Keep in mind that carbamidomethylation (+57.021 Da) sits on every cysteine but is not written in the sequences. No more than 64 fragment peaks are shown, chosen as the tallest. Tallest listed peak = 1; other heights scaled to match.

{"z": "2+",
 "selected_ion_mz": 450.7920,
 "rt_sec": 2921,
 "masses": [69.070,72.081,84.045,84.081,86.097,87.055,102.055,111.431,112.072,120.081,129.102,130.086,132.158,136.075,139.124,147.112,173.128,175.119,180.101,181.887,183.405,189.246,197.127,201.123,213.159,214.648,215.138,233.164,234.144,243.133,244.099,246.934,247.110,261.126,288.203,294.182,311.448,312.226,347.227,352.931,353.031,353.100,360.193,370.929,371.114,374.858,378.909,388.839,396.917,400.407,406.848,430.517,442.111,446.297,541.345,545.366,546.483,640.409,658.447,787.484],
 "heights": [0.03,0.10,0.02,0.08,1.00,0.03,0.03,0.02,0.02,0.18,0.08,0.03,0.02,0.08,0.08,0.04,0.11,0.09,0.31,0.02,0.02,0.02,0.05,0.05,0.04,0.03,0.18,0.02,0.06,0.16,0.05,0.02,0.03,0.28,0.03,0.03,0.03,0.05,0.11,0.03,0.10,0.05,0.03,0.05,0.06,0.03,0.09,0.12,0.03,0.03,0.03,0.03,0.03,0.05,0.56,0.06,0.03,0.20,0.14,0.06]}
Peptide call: IEIVVISK (99%)
PTMs: none
Formula: C42H77N9O12
Explained intensity: 42%
Measured neutral mass: 899.569 Da
Residues the ladder does not order: none
Explained peaks: 86.097 L/I immonium, 215.138 a2, 243.133 b2, 658.447 y6, 347.227 y3, 72.081 V immonium, 84.081 K-NH3 immonium, 129.102 y1-H2O, 545.366 y5, 787.484 y7, 234.144 y2, 312.226 int. IVV, 446.297 y4, 147.112 y1, 102.055 E immonium, 214.648 y4-H2O++, 130.086 y1-NH3, 84.045 E-H2O immonium

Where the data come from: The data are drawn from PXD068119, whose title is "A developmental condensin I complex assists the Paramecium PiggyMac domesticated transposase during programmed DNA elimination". Organism: Paramecium tetraurelia. The peptides result from digestion with trypsin. Acquired on timsTOF Pro 2.